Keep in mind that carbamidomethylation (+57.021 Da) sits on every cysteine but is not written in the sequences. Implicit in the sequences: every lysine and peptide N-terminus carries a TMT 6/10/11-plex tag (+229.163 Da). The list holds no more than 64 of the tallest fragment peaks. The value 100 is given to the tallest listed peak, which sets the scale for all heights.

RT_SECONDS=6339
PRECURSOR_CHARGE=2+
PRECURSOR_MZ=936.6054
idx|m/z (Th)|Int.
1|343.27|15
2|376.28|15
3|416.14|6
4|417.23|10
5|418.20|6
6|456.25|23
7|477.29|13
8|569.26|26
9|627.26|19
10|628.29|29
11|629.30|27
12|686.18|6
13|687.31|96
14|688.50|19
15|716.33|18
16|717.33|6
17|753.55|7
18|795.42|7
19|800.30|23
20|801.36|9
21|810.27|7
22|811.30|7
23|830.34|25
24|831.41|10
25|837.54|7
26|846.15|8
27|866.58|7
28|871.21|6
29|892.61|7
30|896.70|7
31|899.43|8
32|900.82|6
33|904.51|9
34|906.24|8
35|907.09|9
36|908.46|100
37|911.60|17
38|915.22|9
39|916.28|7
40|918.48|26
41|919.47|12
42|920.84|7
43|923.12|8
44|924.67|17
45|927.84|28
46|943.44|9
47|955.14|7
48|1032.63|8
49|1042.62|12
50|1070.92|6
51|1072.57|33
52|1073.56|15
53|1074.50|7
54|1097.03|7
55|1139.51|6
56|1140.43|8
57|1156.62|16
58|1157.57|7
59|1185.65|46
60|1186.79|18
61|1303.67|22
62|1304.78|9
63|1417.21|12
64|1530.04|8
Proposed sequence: ILIFNIEIPITK
Certainty: 0.99
Not ruled out: none found
Chemical formula: C85[13C]8H156N16[15N]2O21 | Precursor error: +3.3 ppm | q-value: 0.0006 | Protein match: HBS1-like protein (HBS1L, Q9Y450) | Position in protein: 585-596 | Species: Homo sapiens
Peak identities: b1 = 343.27, y1 = 376.28, b2 = 456.25, y2 = 477.29, b3 = 569.26, y4 = 687.31, b4 = 716.33, b4 M+1 = 717.33, y5 = 800.30, y5 M+1 = 801.36, b5 = 830.34, b5 M+1 = 831.41, p-H2O^2 = 927.84, b6 = 943.44, y7 = 1042.62, b7 = 1072.57, b7 M+1 = 1073.56, y8-NH3 = 1139.51, y8 = 1156.62, y8 M+1 = 1157.57, b8 = 1185.65, b8 M+1 = 1186.79, y9 = 1303.67, y9 M+1 = 1304.78, y11 = 1530.04

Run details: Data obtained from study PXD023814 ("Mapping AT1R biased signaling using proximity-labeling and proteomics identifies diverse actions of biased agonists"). Sample source (organism): Homo sapiens. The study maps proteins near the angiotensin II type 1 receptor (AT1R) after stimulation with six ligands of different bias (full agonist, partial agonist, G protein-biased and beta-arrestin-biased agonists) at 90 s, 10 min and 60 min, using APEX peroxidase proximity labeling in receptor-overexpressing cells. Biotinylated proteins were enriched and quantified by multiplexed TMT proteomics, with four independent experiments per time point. Conditions of this sample: material: cells (streptavidin-enriched proximity-labeled proteins); genotype: doxycycline-inducible AT1R-APEX overexpression; extract: biotin-streptavidin enrichment; method: TMT multiplexed labeling, Orbitrap. Peptides were produced with trypsin as the protease. The spectra were recorded with CID fragmentation. Fragments were measured at unit resolution, so match them within 0.5 m/z.